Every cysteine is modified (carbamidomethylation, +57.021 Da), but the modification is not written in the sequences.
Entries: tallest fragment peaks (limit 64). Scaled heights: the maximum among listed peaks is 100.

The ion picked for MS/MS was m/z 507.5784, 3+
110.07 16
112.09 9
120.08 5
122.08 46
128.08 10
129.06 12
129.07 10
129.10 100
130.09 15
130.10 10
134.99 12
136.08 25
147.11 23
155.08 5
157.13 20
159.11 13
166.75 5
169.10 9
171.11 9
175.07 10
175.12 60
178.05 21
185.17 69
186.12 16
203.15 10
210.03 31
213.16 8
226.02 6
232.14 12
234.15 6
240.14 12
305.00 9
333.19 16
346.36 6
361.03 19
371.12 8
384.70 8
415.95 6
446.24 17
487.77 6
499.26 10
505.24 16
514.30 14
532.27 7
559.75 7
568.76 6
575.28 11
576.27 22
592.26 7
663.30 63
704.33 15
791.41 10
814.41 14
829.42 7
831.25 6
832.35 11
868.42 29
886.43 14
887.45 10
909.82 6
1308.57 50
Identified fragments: 175.12 [y_1+ +R]; 333.19 [y_3+ +AS]; 505.24 [y_5+ +GD]; 576.27 [y_6+ +A]; 663.30 [y_7+ +S]; 791.41 [y_8+ +K]; 568.76 [y_11++ +ESE]; 1308.57 [y_13+ +GD]; 704.33 [y_14++ +V]; 213.16 [b_2+ +LV]; 559.75 [y_11-H2O++]; 185.17 [a_2+]; 112.09 [imm. R-NH3]
Sequence: LVGDESEKSAGDASR - 0.99
Modified residues: none
Theoretical neutral mass: 1519.7114 Da
Explained intensity: 34%
From protein: 1,3-beta-glucan synthase component GSC2 (GSC2, P40989)
Organism: Saccharomyces cerevisiae
Observed mass: 1519.713 Da
Residues whose order the peaks leave open: G3-D4, E5-E7, G11-D12, A13-S14

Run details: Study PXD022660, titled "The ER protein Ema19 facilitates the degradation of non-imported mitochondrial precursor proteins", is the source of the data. The study covers Chlamydomonas reinhardtii and Saccharomyces cerevisiae. Experimental condition: material: cell lysate; medium: full medium with 2% glucose; extract: GFP-Trap co-immunoprecipitation, on-bead tryptic digest. The protease here was trypsin. The instrument in this experiment was Q Exactive HF. Processing: isotope clusters collapsed and converted to charge 1; other peaks left as measured.